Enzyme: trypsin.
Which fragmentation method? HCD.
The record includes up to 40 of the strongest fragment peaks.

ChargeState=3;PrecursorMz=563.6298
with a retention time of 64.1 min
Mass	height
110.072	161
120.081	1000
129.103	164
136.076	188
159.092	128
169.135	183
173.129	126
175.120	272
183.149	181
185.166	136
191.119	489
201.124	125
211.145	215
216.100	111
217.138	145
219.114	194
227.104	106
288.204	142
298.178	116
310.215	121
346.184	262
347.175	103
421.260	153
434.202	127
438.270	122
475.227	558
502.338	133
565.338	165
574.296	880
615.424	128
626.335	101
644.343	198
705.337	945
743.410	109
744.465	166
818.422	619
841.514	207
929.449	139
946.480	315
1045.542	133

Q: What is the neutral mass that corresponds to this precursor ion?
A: Subtract 1.00728 from the m/z and multiply the result by 3: 1687.868 Da.

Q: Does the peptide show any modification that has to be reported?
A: No modifications to list.

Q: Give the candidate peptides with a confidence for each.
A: AFQSPLVQLMVENGR
How sure: near certain, 99%

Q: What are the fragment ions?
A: 120.081 is imm. F | 175.120 is y(1) | 183.149 is internal PL-CO | 191.119 is a(2) | 211.145 is internal PL | 216.100 is internal QS | 219.114 is b(2) | 298.178 is internal SPL | 310.215 is internal PLV | 346.184 is y(3) | 347.175 is b(3) | 434.202 is b(4) | 438.270 is internal PLVQ | 475.227 is y(4) | 574.296 is y(5) | 626.335 is b(6)-H2O | 644.343 is b(6) | 705.337 is y(6) | 743.410 is b(7) | 818.422 is y(7) | 929.449 is y(8)-NH3 | 946.480 is y(8) | 1045.542 is y(9)